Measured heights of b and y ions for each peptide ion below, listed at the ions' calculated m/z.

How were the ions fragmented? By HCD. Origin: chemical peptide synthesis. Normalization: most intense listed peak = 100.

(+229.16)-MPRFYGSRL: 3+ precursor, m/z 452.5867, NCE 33
132.102; 18.2% y(1)
307.686; 63.6% b(3)²⁺
361.211; 90.9% b(1)
375.235; 9.1% y(3)
381.220; 9.1% b(4)²⁺
432.257; 100.0% y(4)
462.752; 9.1% b(5)²⁺
491.263; 27.3% b(6)²⁺
498.275; 45.5% y(8)²⁺
534.779; 45.5% b(7)²⁺
595.320; 72.7% y(5)
742.388; 45.5% y(6)

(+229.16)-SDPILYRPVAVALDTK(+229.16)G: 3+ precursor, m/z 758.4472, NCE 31
317.202; 6.0% b(1)
432.229; 100.0% b(2)
433.297; 3.0% y(2)
529.282; 1.0% b(3)
534.345; 39.0% y(3)
537.811; 23.0% b(7)²⁺
600.363; 1.0% y(10)²⁺
642.366; 7.0% b(4)
649.372; 6.0% y(4)
671.390; 2.0% b(10)²⁺
720.924; 3.0% b(11)²⁺
755.450; 7.0% b(5)
756.443; 6.0% b(12)²⁺
759.946; 13.0% y(12)²⁺
762.456; 5.0% y(5)
812.985; 1.0% b(13)²⁺
816.488; 2.0% y(13)²⁺
833.493; 7.0% y(6)
870.498; 18.0% b(14)²⁺
918.513; 2.0% b(6)
921.556; 47.0% y(15)²⁺
932.561; 3.0% y(7)
979.070; 1.0% y(16)²⁺
1003.599; 2.0% y(8)
1199.720; 7.0% y(10)

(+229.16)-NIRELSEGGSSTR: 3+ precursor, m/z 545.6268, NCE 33
175.119; 70.0% y(1)
276.167; 9.0% y(2)
307.203; 32.0% b(3)²⁺
344.213; 14.0% b(1)
371.724; 17.0% b(4)²⁺
428.266; 13.0% b(5)²⁺
450.231; 9.0% y(4)
457.297; 14.0% b(2)
471.782; 16.0% b(6)²⁺
507.252; 18.0% y(5)
564.274; 100.0% y(6)
564.814; 14.0% b(8)²⁺
589.792; 7.0% y(11)²⁺
593.325; 23.0% b(9)²⁺
636.841; 38.0% b(10)²⁺
646.334; 15.0% y(12)²⁺
680.357; 54.0% b(11)²⁺
693.316; 29.0% y(7)
730.881; 47.0% b(12)²⁺
780.348; 48.0% y(8)
893.432; 13.0% y(9)
1022.475; 9.0% y(10)

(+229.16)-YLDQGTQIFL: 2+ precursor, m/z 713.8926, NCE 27
132.102; 2.0% y(1)
279.170; 81.0% y(2)
392.254; 5.0% y(3)
506.318; 9.0% b(2)
520.313; 2.0% y(4)
621.345; 16.0% b(3)
749.403; 23.0% b(4)
806.425; 22.0% b(5)
907.472; 21.0% b(6)
1035.531; 100.0% b(7)
1148.615; 64.0% b(8)
1295.683; 2.0% b(9)

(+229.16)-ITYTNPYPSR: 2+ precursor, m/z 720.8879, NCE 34
175.119; 57.0% y(1)
343.254; 70.0% b(1)
359.204; 37.0% y(3)
444.302; 34.0% b(2)
522.267; 6.0% y(4)
607.365; 23.0% b(3)
619.320; 39.0% y(5)
708.413; 27.0% b(4)
733.363; 15.0% y(6)
822.456; 100.0% b(5)
834.410; 21.0% y(7)
919.509; 7.0% b(6)
997.474; 25.0% y(8)
1082.572; 33.0% b(7)
1098.521; 72.0% y(9)
1266.657; 7.0% b(9)

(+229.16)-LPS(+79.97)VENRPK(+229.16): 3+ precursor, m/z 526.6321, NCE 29
237.168; 6.0% y(2)²⁺
315.218; 4.0% y(3)²⁺
343.254; 30.0% b(1)
372.240; 100.0% y(4)²⁺
376.276; 7.0% y(1)
436.761; 7.0% y(5)²⁺
473.328; 38.0% y(2)
486.295; 59.0% y(6)²⁺
553.284; 3.0% b(7)²⁺
618.321; 4.0% y(8)²⁺
835.416; 3.0% b(5)

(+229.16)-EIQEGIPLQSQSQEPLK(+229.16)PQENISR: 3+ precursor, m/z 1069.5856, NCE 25
359.213; 18.2% b(1)
472.297; 18.2% b(2)
489.278; 9.1% y(4)
600.355; 9.1% b(3)
600.849; 9.1% y(8)²⁺
705.917; 81.8% y(10)²⁺
729.398; 27.3% b(4)
770.438; 9.1% y(11)²⁺
786.419; 9.1% b(5)
843.432; 81.8% y(7)
877.984; 9.1% y(13)²⁺
899.504; 90.9% b(6)
985.529; 9.1% y(15)²⁺
1109.640; 9.1% b(8)
1154.627; 90.9% y(18)²⁺
1182.662; 100.0% b(17)²⁺
1237.699; 9.1% b(9)
1239.679; 27.3% y(20)²⁺
1304.201; 9.1% y(21)²⁺
1359.739; 9.1% b(20)²⁺
1368.230; 9.1% y(22)²⁺
1410.827; 27.3% y(10)
1424.772; 9.1% y(23)²⁺
1796.923; 18.2% b(14)

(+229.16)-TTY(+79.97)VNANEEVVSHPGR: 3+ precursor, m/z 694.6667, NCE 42
175.119; 31.0% y(1)
232.140; 6.0% y(2)
233.630; 6.0% y(4)²⁺
277.146; 4.0% y(5)²⁺
326.680; 3.0% y(6)²⁺
329.193; 100.0% y(3)
331.218; 17.0% b(1)
376.214; 1.0% y(7)²⁺
432.266; 40.0% b(2)
466.252; 22.0% y(4)
553.284; 54.0% y(5)
652.353; 51.0% y(6)
675.295; 70.0% b(3)
751.421; 30.0% y(7)
774.364; 34.0% b(4)
880.464; 18.0% y(8)
888.407; 33.0% b(5)
959.444; 11.0% b(6)
1009.506; 8.0% y(9)
1073.487; 4.0% b(7)
1123.549; 5.0% y(10)
1194.586; 2.0% y(11)
1202.529; 1.0% b(8)
1331.572; 2.0% b(9)

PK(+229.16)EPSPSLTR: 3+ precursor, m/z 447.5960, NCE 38
175.119; 26.0% y(1)
228.163; 8.0% b(2)²⁺
276.167; 8.0% y(2)
287.171; 23.0% y(5)²⁺
292.684; 20.0% b(3)²⁺
330.687; 2.0% y(6)²⁺
341.210; 14.0% b(4)²⁺
379.214; 4.0% y(7)²⁺
384.726; 4.0% b(5)²⁺
389.251; 11.0% y(3)
455.318; 40.0% b(2)
476.283; 30.0% y(4)
573.336; 100.0% y(5)
584.361; 40.0% b(3)
622.364; 13.0% y(9)²⁺
660.367; 35.0% y(6)
757.420; 44.0% y(7)
768.445; 2.0% b(5)
886.463; 3.0% y(8)

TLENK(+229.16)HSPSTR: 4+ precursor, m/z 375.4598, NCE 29
175.119; 10.2% y(1)
215.139; 17.3% b(2)
230.629; 19.4% y(4)²⁺
274.145; 4.1% y(5)²⁺
318.185; 4.1% b(6)³⁺
342.675; 13.3% y(6)²⁺
363.199; 12.2% y(3)
385.886; 13.3% y(8)³⁺
428.900; 100.0% y(9)³⁺
442.240; 4.1% b(10)³⁺
460.251; 77.5% y(4)
466.595; 89.8% y(10)³⁺
476.774; 5.1% b(6)²⁺
547.283; 33.7% y(5)
684.342; 8.2% y(6)